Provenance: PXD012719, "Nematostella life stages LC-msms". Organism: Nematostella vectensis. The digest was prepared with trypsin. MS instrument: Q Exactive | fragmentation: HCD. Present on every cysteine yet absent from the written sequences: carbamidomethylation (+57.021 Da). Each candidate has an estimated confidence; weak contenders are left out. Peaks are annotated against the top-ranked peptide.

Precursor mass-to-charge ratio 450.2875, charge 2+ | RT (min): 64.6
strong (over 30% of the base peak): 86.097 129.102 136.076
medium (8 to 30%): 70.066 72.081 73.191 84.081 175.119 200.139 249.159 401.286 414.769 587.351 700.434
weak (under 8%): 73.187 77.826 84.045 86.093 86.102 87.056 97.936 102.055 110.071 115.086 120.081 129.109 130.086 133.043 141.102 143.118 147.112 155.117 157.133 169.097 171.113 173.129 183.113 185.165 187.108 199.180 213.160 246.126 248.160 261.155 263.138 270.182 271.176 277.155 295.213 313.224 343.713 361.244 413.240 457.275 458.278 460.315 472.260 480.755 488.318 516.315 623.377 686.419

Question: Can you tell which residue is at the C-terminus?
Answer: R, that is, arginine.

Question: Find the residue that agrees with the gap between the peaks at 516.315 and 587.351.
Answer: The match is alanine (A): gap 71.036, residue mass 71.037.

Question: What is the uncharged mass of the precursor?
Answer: Applying (m/z − 1.00728) × 2 yields 898.560 Da.

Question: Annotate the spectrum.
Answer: y1 +R 175.12, y3 +LL 401.29, y4 +D 516.32, y5 +A 587.35, y6 +L 700.43, y7++ +K 414.77, b2 +AK 200.14, b3 +L 313.22, y2-NH3 271.18, b2-NH3 183.11, b3-H2O 295.21, internal-LADL 413.24, immonium K-NH3 84.08, immonium L/I 86.10

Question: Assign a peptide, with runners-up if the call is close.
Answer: AKLADLLR 99%

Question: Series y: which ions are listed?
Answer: y1, y3, y4, y5, y6 and y7.

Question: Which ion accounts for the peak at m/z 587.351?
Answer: The annotation at m/z 587.351 is y5, which stands for the last 5 residues (ADLLR), charge 1+.